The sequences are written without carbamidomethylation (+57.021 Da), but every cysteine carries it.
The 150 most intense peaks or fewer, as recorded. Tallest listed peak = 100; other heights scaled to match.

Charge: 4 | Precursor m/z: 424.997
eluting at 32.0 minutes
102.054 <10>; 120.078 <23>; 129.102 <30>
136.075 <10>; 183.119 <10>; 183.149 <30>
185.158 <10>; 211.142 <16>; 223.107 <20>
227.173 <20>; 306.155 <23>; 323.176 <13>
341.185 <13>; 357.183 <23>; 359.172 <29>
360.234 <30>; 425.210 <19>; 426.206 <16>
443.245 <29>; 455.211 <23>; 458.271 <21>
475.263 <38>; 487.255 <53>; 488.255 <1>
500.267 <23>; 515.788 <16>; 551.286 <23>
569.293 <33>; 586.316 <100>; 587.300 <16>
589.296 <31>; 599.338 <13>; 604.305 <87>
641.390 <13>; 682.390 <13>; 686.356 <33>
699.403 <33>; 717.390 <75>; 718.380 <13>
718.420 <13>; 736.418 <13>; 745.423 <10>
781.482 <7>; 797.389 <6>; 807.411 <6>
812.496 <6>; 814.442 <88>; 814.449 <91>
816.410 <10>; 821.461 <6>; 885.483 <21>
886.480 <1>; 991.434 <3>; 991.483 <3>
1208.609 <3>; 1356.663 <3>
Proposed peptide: KTEQVLLAPLEDGRK
Confidence in the match: 99%
Other contenders: none
PTMs: none; Elemental formula: C74H129N21O24; Calculated monoisotopic mass: 1695.9519 Da; Matched intensity: 52%; Backbone bonds with an ion: 9 of 14; Observed mass: 1695.959 Da; Stretches of unproven order: K1-Q4, G13-K15
Ion assignments: 102.054 = Imm-E, 129.102 = y1-18, 341.185 = b3-18, 360.234 = y3, 443.245 = y8(2+), 455.211 = internal PLED, 475.263 = y4, 487.255 = b4, 488.255 = b4+i, 569.293 = b5-17, 586.316 = b5, 604.305 = y5, 682.390 = b6-17, 699.403 = b6, 717.390 = y6, 812.496 = b7, 814.442 = y7, 885.483 = y8, 886.480 = y8+i

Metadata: Sampled organism(s): Cyprinus carpio. Sample details: material: skin mucus; treatment: Ichthyophthirius multifiliis exposure by cohabitation; time: 9 days post-exposure; group: exposed 9 days. The peptides result from digestion with trypsin. Acquisition instrument: TripleTOF 5600.